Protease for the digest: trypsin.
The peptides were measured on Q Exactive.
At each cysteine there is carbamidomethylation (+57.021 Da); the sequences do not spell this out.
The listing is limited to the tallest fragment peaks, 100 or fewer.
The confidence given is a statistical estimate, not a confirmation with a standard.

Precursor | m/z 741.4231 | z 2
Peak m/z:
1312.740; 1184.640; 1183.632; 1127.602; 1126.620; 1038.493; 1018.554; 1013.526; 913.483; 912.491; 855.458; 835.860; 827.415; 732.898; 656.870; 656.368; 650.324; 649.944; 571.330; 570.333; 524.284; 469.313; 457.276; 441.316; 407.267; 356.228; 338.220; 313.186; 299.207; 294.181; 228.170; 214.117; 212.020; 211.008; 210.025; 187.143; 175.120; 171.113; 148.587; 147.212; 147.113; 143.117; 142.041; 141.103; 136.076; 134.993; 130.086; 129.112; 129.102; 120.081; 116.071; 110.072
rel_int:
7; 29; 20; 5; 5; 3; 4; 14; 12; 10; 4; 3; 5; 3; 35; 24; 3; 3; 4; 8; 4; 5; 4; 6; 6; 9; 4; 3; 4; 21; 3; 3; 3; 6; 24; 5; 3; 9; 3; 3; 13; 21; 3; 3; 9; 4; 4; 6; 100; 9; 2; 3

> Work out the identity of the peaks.
m/z 120.081: immonium F
m/z 129.102: y1-H2O
m/z 130.086: y1-NH3
m/z 136.076: immonium Y
m/z 143.117: a2
m/z 147.113: y1
m/z 171.113: b2
m/z 214.117: internal-GGV
m/z 228.170: internal-VK
m/z 294.181: y2
m/z 299.207: b3
m/z 338.220: b4-H2O
m/z 356.228: b4
m/z 407.267: y3
m/z 441.316: a5
m/z 469.313: b5
m/z 570.333: y4
m/z 656.368: y12++
m/z 656.870: y12++ M+1
m/z 732.898: p-NH3++
m/z 855.458: y7
m/z 912.491: y8
m/z 1013.526: y9
m/z 1126.620: y10
m/z 1183.632: y11
m/z 1184.640: y11 M+1

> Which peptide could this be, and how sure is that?
AVKGLTGGVEYLFK, almost certain, 99%

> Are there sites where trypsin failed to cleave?
Missed after K3; count 1.

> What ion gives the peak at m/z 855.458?
m/z 855.458 is due to y7, that is, the last 7 residues (GVEYLFK), charge 1+.